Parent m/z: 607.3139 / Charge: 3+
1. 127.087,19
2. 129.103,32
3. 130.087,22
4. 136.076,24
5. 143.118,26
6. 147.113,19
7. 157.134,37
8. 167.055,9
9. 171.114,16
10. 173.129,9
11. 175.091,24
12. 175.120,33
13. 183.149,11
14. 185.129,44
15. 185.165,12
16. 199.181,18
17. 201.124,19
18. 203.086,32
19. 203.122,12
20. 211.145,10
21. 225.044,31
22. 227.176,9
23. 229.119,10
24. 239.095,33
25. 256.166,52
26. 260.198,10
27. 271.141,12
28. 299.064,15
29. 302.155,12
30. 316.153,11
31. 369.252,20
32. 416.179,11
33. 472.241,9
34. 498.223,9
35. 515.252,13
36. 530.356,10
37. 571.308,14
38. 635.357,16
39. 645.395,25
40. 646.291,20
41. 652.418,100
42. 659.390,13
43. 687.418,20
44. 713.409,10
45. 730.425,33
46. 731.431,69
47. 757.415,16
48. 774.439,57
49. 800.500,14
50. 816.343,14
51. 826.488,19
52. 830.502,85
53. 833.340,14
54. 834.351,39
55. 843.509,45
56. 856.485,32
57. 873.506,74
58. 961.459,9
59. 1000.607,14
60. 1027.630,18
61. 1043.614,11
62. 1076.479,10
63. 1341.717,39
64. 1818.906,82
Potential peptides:
- MAVAESGMGIVEDK[Carbamyl]VIK (0.90)
Mods: carbamylation on K14
Backbone bonds with an ion: 10 of 16
Neutral mass: 1818.920 Da
Stretches of unproven order: M1-A2, A4-G7, D13-V15
Fragment annotation: y7 = 873.506; y6 = 774.439; b9 = 834.351; y7-NH3 = 856.485; b2 = 203.086; y1-H2O = 129.103; y5 = 645.395; a2 = 175.091; y1-NH3 = 130.087; b7 = 646.291; y1 = 147.113; y6-NH3 = 757.415; b9-H2O = 816.343; int. VEDK[Carbamyl] = 515.252; b3 = 302.155; int. EDK[Carbamyl] = 416.179; y9 = 1043.614; y2 = 260.198

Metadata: The biological material was derived from Enterobacter cloacae. Sample conditions: strain: ATCC 23355; material: cell lysate; extract: streptavidin enrichment of click-labelled proteins. Protein digestion was performed with trypsin. Instrument used: Q Exactive Plus. Where isotope peaks gave a fragment's charge, it was converted to its singly charged m/z.